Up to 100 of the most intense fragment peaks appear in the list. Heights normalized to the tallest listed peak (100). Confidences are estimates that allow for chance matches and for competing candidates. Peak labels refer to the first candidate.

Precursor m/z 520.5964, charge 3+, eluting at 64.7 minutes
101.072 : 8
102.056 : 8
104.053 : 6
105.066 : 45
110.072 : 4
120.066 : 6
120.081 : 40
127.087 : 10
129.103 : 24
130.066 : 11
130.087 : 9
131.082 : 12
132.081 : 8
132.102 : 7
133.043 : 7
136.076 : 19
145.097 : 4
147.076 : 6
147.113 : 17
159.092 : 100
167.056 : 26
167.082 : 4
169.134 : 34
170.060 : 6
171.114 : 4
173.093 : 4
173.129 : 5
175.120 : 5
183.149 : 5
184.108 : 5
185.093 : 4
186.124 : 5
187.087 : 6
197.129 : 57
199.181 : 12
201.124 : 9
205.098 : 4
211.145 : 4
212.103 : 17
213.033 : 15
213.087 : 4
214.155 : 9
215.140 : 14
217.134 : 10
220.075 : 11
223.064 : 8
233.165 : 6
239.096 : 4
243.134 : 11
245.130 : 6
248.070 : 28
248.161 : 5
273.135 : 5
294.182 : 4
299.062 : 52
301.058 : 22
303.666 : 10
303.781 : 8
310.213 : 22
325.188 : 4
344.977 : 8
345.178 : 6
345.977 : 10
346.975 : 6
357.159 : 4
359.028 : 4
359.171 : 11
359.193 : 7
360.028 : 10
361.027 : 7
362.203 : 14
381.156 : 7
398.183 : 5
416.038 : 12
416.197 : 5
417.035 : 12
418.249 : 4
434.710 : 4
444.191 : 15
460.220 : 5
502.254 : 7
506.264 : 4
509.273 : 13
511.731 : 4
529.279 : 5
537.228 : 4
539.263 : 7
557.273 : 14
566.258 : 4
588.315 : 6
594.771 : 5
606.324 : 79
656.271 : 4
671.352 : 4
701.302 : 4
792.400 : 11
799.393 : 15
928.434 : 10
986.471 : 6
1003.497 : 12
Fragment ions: y1 +K = 147.113; y2 +T = 248.161; y3 +N = 362.203; y4 +F = 509.273; y5 +P = 606.324; y5^2 = 303.666; y6 +W = 792.400; y8 +PN = 1003.497; y8^2 = 502.254; b2 +SC(+57.02) = 248.070; b4 +PV = 444.191; b5 +L = 557.273; y1-H2O = 129.103; y1-NH3 = 130.087; y3-NH3 = 345.178; y3-NH3^2 = 173.093; y5-H2O = 588.315; y8-NH3 = 986.471; b5-H2O = 539.263; a2 = 220.075; a4 = 416.197; a5 = 529.279; internal-PVL = 310.213; internal-LPN = 325.188; internal-C(+57.02)PV = 357.159; internal-PFN = 359.171; internal-PNW = 398.183; internal-PFNT = 460.220; F immonium = 120.081; C(cam) immonium = 133.043; W immonium = 159.092
Possible identities:
#1 SC(+57.02)PVLPNWPFNTK (firm, 99%)
Elemental formula: C72H106N18O19S | Calculated monoisotopic mass: 1558.7602 Da | Precursor mass error: +4.6 ppm | Explained intensity: 42% | Stretches of unproven order: S1-C2, P3-V4, P6-N7

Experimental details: The sample was sourced from Actinia fragacea. Sample conditions: extract: SDT buffer protein extract, trypsin digest. Protein digestion was performed with trypsin. The peptide ions were fragmented by HCD; the mass spectrometer was Q Exactive HF.